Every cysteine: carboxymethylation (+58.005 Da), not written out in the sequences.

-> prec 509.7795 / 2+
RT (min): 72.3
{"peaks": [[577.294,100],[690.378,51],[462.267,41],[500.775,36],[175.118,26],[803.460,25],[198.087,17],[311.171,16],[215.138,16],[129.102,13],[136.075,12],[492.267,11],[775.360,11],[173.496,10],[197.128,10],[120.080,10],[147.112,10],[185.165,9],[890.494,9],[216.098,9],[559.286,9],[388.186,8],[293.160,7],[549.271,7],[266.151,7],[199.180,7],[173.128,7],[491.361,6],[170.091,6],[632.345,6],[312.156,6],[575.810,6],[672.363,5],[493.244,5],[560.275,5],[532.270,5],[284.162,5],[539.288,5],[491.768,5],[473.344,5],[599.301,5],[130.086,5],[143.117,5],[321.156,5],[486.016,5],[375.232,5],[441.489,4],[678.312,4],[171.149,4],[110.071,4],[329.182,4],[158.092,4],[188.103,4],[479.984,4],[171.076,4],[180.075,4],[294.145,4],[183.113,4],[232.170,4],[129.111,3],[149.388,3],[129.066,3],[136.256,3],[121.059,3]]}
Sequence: QSILN[+0.9840]SLSR
Match probability: 99%
PTMs: deamidation on N5
Theoretical neutral mass: 1017.5455 Da
Explained intensity: 56%
Bonds covered: 7 of 8
Protein: RNA cytidine acetyltransferase (NAT10, Q9H0A0)
Organism: Homo sapiens
Observed mass: 1017.544 Da
Annotation:
m/z 577.294: y5
m/z 690.378: y6
m/z 462.267: y4
m/z 500.775: p-H2O++
m/z 175.118: y1
m/z 803.460: y7
m/z 198.087: b2-H2O
m/z 311.171: b3-H2O
m/z 890.494: y8
m/z 216.098: b2
m/z 559.286: y5-H2O
m/z 312.156: b3-NH3
m/z 672.363: y6-H2O
m/z 375.232: y3
m/z 329.182: b3
m/z 158.092: y1-NH3
m/z 188.103: a2

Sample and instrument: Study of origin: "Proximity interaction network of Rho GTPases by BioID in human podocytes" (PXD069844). Material from Homo sapiens was analysed. Conditions of this sample: material: immortalized podocytes, streptavidin pulldown. Protease for the digest: trypsin. MS instrument: Orbitrap Fusion.